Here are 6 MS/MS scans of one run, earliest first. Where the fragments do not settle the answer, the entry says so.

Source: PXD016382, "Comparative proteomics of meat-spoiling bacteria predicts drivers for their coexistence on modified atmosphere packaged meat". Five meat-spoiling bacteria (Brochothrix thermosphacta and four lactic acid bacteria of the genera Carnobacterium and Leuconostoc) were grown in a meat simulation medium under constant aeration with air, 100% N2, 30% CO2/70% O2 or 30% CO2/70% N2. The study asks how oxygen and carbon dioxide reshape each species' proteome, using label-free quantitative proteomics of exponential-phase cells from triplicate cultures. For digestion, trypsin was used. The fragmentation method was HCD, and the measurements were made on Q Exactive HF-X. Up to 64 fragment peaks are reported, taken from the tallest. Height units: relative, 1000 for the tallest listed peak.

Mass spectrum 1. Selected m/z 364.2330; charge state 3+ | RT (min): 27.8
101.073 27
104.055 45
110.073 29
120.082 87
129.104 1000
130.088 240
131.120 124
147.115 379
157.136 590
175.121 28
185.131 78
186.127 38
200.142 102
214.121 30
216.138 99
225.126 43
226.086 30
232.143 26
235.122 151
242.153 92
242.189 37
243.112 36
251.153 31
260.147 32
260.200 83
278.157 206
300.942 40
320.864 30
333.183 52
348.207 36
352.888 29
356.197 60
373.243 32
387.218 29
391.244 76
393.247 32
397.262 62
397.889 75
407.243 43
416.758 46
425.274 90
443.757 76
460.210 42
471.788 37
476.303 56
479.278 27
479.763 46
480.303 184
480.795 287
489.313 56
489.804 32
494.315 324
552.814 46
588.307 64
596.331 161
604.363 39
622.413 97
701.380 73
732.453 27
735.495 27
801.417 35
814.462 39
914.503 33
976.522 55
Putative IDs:
1. LQNIKPHLK 99%
Molecular formula: C50H87N15O12; Calculated monoisotopic mass: 1089.6659 Da; Matched intensity: 49%; Protein: Endonuclease MutS2 (mutS2, A0AAW9JPK1)
Fragment assignments: 101.07 [immonium Q], 110.07 [immonium H], 129.10 [y1-H2O], 130.09 [y1-NH3], 147.12 [y1], 225.13 [b2-NH3], 242.15 [b2], 242.19 [y2-H2O], 260.20 [y2], 348.21 [int. PHL], 356.20 [b3], 397.26 [y3], 407.24 [b7-H2O^2+], 416.76 [y7-NH3^2+], 425.27 [y7^2+], 476.30 [y4-H2O], 480.80 [y8-NH3^2+], 494.32 [y4], 622.41 [y5], 735.50 [y6], 814.46 [b7-NH3]

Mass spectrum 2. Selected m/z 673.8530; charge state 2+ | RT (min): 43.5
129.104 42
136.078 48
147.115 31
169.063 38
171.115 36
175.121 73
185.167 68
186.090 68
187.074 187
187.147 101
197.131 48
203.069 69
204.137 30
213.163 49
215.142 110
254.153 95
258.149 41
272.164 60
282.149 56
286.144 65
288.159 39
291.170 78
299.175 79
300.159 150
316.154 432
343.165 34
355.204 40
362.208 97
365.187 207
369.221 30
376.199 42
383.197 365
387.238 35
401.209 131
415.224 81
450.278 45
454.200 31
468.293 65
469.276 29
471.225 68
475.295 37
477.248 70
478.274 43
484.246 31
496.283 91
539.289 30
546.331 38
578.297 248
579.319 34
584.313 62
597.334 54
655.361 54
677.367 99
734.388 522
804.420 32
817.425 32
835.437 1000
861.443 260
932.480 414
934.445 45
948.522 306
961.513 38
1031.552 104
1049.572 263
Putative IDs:
1. SDLVAGEEALASGK 99%
Molecular formula: C56H95N15O23; Calculated monoisotopic mass: 1345.6725 Da; Matched intensity: 27%; Protein: FtsX-like permease family protein (RAK27_01070, A0AAW9K4I5)
Fragment assignments: 129.10 [y1-H2O], 147.12 [y1], 203.07 [b2], 204.14 [y2], 254.15 [int. LAS-H2O], 272.16 [int. LAS], 288.16 [a3], 291.17 [y3], 316.15 [b3], 362.21 [y4], 415.22 [b4], 475.30 [y5], 546.33 [y6], 804.42 [y8], 861.44 [y9], 932.48 [y10], 1031.55 [y11]

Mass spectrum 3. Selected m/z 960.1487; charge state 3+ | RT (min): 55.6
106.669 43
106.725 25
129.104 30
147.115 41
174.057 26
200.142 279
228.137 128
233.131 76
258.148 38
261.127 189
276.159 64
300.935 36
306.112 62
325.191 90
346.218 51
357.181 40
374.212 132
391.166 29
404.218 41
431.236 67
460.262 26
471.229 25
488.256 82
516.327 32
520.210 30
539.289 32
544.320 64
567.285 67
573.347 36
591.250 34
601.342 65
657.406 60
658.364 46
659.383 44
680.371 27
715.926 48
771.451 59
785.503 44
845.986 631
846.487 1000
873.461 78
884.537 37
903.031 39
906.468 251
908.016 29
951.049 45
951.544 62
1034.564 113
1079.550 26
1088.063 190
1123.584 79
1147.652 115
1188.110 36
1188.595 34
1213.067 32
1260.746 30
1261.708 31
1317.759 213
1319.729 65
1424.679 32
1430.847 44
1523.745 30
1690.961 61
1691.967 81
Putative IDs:
1. GAIDFEAPEAQIIVNNEGHPEEIVMR 90%
Molecular formula: C125H196N34O42S; Calculated monoisotopic mass: 2877.3967 Da; Matched intensity: 9%; Protein: Ribonuclease R (rnr, A0AAW9JXW4)
Fragment assignments: 357.18 [b4], 873.46 [y7], 1079.55 [y19-NH3^2+], 1088.06 [y19^2+], 1123.58 [y20^2+], 1188.11 [y21^2+], 1424.68 [y12], 1523.75 [y13]
Another precursor seems to contribute: NLPYIGILKPEIYQEK, charge 2, m/z 959.55; its peaks: 147.12 [y1], 228.14 [b2], 276.16 [y2], 325.19 [b3], 404.22 [y3], 488.26 [b4], 567.29 [y4], 601.34 [b5], 658.36 [b6], 680.37 [y5], 771.45 [b7], 884.54 [b8], 906.47 [y7], 1034.56 [y8], 1147.65 [y9], 1260.75 [y10], 1317.76 [y11], 1430.85 [y12], 1690.96 [y14]

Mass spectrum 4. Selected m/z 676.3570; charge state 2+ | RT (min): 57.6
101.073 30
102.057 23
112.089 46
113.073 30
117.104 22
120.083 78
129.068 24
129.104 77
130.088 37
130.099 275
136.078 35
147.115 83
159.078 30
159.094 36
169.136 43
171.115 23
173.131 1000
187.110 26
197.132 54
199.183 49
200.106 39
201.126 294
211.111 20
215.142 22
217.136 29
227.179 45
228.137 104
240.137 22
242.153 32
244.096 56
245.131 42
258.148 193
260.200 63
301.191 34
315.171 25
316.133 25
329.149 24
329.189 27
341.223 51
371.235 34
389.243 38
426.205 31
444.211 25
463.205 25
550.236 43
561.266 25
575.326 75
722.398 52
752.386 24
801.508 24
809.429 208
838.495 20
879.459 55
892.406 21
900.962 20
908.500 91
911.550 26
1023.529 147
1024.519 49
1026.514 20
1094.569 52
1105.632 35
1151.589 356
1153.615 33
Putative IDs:
1. SLGADVSFWEIK 99%
Molecular formula: C63H94N14O19; Calculated monoisotopic mass: 1350.6820 Da; Matched intensity: 72%; Protein: Aminotransferase (RAK27_05955, A0AAW9K0Z6)
Fragment assignments: 101.07 [int. GA-CO], 102.06 [immonium E], 120.08 [immonium F], 129.07 [int. GA], 129.10 [y1-H2O], 130.09 [y1-NH3], 147.12 [y1], 159.09 [immonium W], 171.12 [int. LG], 173.13 [a2], 187.11 [int. VS], 201.13 [b2], 240.14 [b3-H2O], 242.15 [int. LGA], 244.10 [int. GAD], 258.15 [b3], 260.20 [y2], 301.19 [a4], 316.13 [int. WE], 329.19 [b4], 371.24 [y3-H2O], 389.24 [y3], 426.21 [b5-H2O], 444.21 [b5], 463.21 [int. FWE], 550.24 [int. SFWE], 575.33 [y4], 722.40 [y5], 809.43 [y6], 908.50 [y7], 1023.53 [y8], 1094.57 [y9], 1151.59 [y10]

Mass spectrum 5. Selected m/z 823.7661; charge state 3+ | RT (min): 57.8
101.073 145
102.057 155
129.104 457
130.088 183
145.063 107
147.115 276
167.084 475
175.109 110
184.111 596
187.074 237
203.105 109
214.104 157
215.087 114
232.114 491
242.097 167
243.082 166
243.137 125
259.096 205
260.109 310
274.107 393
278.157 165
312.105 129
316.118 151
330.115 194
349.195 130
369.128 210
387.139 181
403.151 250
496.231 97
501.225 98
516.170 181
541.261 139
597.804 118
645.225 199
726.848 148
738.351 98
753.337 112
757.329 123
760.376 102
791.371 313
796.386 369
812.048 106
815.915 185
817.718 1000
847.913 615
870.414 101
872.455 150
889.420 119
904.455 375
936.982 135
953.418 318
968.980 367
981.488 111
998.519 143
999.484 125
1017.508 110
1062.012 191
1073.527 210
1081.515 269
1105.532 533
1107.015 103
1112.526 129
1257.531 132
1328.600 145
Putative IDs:
1. TTGTIAYTVNIDHTLASAYDTLK 60%
Fragment assignments: 130.09 [y1-NH3], 147.12 [y1], 175.11 [a2], 203.11 [b2], 872.46 [y16-H2O^2+], 998.52 [y18^2+], 1105.53 [b21^2+]

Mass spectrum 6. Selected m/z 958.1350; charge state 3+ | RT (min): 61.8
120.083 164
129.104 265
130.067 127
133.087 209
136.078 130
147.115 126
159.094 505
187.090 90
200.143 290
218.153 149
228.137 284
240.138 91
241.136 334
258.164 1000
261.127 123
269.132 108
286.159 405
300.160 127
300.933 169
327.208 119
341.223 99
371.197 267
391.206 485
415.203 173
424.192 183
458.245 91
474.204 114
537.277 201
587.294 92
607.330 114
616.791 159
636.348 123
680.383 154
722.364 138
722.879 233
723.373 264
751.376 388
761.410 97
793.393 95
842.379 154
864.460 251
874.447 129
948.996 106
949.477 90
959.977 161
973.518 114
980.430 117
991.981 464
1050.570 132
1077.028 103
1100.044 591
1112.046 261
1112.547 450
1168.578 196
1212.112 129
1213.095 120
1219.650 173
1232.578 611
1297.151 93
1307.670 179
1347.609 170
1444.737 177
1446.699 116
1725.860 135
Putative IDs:
1. WVESFAGIPYYLVDPGEEWKDPM[Oxidation]K 90%
Molecular formula: C136H190N28O39S; Calculated monoisotopic mass: 2871.3466 Da; Matched intensity: 49%; Protein: 2-succinyl-5-enolpyruvyl-6-hydroxy-3-cyclohexene-1-carboxylate synthase (menD, A0AAW9JUB2)
Fragment assignments: 120.08 [immonium F], 129.10 [y1-H2O], 136.08 [immonium Y], 147.12 [y1], 159.09 [immonium W], 258.16 [a2], 286.16 [b2], 327.21 [y3-CH4SO], 391.21 [y3], 415.20 [b3], 424.19 [int. PYY], 537.28 [int. IPYY], 616.79 [y10^2+], 636.35 [int. PYYLV], 751.38 [int. PYYLVD], 959.98 [y16-CH4SO^2+], 991.98 [y16^2+], 1077.03 [y18^2+], 1112.55 [y19^2+], 1168.58 [y10-CH4SO], 1232.58 [y10], 1347.61 [y11]